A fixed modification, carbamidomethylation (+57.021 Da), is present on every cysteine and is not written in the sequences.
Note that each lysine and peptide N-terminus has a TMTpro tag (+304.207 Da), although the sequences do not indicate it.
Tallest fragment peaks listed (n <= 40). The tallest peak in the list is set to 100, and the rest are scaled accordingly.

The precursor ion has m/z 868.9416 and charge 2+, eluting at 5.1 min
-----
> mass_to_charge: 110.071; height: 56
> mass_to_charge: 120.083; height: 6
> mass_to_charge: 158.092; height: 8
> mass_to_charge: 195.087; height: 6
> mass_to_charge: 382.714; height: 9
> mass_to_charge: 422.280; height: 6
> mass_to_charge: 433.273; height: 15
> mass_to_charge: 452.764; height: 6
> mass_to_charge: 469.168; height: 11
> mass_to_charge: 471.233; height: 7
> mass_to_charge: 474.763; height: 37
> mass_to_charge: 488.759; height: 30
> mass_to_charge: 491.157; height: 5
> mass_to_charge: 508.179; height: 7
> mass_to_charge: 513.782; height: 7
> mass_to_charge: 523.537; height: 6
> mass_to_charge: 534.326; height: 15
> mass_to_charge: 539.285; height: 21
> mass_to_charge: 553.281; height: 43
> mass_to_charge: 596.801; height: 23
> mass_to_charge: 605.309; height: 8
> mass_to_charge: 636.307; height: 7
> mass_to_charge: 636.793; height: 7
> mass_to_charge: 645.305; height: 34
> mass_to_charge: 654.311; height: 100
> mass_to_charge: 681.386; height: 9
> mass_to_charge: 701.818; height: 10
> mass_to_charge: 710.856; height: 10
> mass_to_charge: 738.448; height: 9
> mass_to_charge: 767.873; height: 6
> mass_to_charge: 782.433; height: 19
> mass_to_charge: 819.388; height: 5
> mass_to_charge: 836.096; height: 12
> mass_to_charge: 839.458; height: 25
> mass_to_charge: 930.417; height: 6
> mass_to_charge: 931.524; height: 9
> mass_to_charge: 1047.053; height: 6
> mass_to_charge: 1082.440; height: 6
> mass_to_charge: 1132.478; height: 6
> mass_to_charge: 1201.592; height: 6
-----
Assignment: QTFTGHESDINAI
Est. probability: 99%
Calculated monoisotopic mass: 1735.8702 Da
Explained intensity: 65%
Termini: one end was not made by the enzyme
Order not fixed by the main ion series: A12-I13
Fragment annotation: 110.07 = Imm-H; 120.08 = Imm-F; 195.09 = int GH; 433.27 = b1; 469.17 = int HESD; 488.76 = b6++; 534.33 = b2; 553.28 = b7++; 596.80 = b8++; 645.31 = b9-H2O++; 654.31 = b9++; 681.39 = b3; 710.86 = b10++; 767.87 = b11++; 782.43 = b4; 839.46 = b5

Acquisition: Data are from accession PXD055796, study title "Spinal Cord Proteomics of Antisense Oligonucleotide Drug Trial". The sample comes from Homo sapiens. Experimental condition: run type: fraction series; material: spinal cord tissue; extract: high-pH reversed-phase peptide fraction; fraction: 49. The proteins underwent trypsin digestion. The instrument in this experiment was Orbitrap Astral; ions were fragmented by HCD.